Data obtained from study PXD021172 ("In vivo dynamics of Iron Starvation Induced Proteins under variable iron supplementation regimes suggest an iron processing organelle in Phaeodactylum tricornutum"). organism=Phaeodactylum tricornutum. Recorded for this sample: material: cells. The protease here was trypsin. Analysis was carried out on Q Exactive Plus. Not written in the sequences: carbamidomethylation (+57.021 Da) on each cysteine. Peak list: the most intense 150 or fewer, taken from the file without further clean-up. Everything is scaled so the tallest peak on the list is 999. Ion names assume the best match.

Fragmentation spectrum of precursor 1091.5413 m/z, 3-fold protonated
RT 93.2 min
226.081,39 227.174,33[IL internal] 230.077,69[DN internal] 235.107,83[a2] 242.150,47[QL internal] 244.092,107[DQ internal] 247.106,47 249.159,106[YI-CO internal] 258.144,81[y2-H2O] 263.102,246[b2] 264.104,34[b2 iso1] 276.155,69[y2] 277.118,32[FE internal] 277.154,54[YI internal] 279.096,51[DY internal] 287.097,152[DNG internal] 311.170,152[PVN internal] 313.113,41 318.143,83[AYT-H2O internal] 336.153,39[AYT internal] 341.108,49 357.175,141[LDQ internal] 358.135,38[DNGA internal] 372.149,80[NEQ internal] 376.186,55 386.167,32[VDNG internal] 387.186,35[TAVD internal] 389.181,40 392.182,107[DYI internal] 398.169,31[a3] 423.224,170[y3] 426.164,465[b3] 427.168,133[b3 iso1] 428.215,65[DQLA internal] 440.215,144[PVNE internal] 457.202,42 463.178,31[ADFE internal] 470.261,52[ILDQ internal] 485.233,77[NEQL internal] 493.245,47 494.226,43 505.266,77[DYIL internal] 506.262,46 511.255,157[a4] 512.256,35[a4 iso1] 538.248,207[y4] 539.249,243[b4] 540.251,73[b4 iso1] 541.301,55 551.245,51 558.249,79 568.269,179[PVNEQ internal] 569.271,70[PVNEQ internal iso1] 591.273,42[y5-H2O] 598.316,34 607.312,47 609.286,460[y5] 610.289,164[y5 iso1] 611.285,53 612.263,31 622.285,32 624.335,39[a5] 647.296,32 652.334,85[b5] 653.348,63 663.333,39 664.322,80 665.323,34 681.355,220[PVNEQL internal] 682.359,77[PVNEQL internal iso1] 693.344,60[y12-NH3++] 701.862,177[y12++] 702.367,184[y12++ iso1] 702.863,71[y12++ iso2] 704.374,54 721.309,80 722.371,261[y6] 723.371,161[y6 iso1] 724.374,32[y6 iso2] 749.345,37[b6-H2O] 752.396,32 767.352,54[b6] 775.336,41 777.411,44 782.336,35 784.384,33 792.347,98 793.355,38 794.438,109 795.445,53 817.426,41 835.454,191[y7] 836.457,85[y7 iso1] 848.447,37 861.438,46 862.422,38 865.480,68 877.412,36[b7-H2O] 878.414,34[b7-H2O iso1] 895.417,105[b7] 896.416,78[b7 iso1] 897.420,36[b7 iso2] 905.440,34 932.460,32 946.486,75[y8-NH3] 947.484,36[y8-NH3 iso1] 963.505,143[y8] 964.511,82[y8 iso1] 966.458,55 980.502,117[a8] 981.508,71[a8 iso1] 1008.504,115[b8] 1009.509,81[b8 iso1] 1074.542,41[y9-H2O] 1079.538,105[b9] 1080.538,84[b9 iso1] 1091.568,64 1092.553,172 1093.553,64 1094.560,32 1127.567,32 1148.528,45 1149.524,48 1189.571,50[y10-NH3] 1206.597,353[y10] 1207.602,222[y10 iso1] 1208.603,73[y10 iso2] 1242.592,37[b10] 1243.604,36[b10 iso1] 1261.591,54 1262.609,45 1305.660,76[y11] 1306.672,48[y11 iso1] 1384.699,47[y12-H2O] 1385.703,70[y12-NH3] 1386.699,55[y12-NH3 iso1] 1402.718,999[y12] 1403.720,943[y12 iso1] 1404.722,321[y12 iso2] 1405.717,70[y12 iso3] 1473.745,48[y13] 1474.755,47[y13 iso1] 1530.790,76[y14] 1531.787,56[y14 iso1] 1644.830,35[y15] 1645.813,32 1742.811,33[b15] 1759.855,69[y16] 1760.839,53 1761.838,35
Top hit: FDYILDQLAYTAVDNGAPVNEQLIADFEK
Match confidence: 99%
PTMs: none; Elemental formula: C149H222N34O49; Share of listed intensity explained: 81%; Bond coverage: 23 of 28; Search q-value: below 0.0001; Measured neutral mass: 3271.602 Da; Order not fixed by the main ion series: F1-D2, T11-V13, N20-E21, E28-K29